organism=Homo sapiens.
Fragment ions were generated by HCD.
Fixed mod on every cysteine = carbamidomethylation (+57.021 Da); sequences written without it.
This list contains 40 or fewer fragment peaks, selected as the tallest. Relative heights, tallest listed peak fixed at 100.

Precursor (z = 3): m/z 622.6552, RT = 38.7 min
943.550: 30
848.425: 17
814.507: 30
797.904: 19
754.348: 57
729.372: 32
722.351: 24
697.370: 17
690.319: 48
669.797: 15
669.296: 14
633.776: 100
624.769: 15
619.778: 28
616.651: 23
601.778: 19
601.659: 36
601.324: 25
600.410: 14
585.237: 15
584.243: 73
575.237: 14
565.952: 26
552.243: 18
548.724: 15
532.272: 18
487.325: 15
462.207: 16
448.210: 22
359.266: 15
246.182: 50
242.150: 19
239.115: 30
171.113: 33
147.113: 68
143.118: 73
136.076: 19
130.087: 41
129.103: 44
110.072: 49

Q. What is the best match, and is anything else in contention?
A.
  GLTHTM[Oxidation]EHEDVIQIVK (confident)

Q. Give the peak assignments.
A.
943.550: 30 y8
848.425: 17 y14^2
814.507: 30 y7
797.904: 19 y13^2
754.348: 57 b13^2
729.372: 32 y12^2
722.351: 24 b7-CH4SO
697.370: 17 y12-CH4SO^2
690.319: 48 b12^2
669.797: 15 ?
669.296: 14 ?
633.776: 100 b11^2
624.769: 15 b11-H2O^2
619.778: 28 ?
616.651: 23 p-H2O^3
601.778: 19 ?
601.659: 36 p-CH4SO^3 13C
601.324: 25 p-CH4SO^3
600.410: 14 y5
585.237: 15 ?
584.243: 73 b10^2
575.237: 14 b10-H2O^2
565.952: 26 y14^3
552.243: 18 ?
548.724: 15 ?
532.272: 18 y13^3
487.325: 15 y4
462.207: 16 b8^2
448.210: 22 ?
359.266: 15 y3
246.182: 50 y2
242.150: 19 int IQ
239.115: 30 int TH
171.113: 33 b2
147.113: 68 y1
143.118: 73 a2
136.076: 19 ?
130.087: 41 y1-NH3
129.103: 44 y1-H2O
110.072: 49 H immonium